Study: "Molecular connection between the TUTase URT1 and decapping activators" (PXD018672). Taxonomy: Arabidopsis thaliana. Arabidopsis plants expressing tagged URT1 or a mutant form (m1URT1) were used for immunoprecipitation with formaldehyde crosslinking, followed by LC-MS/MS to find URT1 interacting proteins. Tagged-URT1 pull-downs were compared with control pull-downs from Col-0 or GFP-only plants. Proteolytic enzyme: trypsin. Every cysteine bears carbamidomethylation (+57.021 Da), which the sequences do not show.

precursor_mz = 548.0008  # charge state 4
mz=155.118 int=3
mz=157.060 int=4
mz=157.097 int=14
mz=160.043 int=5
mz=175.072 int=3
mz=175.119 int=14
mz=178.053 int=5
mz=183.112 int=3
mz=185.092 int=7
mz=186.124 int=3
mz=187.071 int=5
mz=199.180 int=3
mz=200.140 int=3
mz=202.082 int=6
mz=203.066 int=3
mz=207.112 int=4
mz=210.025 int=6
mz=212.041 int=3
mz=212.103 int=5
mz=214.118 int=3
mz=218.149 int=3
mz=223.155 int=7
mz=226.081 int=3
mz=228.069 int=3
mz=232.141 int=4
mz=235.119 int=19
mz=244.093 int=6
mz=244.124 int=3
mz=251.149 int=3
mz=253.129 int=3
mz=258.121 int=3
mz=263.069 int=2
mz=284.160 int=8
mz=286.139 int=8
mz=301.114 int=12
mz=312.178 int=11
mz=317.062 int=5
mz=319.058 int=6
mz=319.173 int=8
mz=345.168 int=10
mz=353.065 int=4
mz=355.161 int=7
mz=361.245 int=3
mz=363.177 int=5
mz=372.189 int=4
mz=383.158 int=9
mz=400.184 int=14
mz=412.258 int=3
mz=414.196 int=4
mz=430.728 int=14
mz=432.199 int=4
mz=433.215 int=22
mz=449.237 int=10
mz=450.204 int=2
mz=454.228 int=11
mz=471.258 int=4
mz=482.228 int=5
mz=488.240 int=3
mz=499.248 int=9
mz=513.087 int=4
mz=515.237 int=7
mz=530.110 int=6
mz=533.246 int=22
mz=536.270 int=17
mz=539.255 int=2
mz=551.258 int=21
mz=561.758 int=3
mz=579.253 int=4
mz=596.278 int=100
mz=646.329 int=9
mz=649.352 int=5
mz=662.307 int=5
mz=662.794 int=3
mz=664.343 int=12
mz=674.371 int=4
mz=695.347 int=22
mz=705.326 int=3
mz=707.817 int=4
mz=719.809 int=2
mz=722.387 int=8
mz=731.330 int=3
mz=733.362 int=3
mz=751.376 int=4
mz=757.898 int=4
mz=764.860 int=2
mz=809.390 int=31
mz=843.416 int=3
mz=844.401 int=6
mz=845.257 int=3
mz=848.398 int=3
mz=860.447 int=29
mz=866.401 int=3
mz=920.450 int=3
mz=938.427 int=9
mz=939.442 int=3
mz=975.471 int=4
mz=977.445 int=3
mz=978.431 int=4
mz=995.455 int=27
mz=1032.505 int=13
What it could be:
- HPQSTLSN(+0.98)SNM(+15.99)DPNLSHHR (medium)
- HPQSTLSNSN(+0.98)M(+15.99)DPNLSHHR (very low)
Localization is not certain.
Assignments for the first candidate: 175.119 = y1 +R, 312.178 = y2 +H, 449.237 = y3 +H, 536.270 = y4 +S, 649.352 = y5 +L, 860.447 = y7 +PN, 430.728 = y7 2+, 975.471 = y8 +D, 488.240 = y8 2+, 561.758 = y9 2+ +M(+15.99), 719.809 = y12 2+ +N(+0.98)SN, 235.119 = b2 +HP, 363.177 = b3 +Q, 450.204 = b4 +S, 551.258 = b5 +T, 664.343 = b6 +L, 751.376 = b7 +S, 866.401 = b8 +N(+0.98), 843.416 = y7-NH3, 345.168 = b3-H2O, 432.199 = b4-H2O, 533.246 = b5-H2O, 646.329 = b6-H2O, 733.362 = b7-H2O, 848.398 = b8-H2O, 414.196 = internal-PQST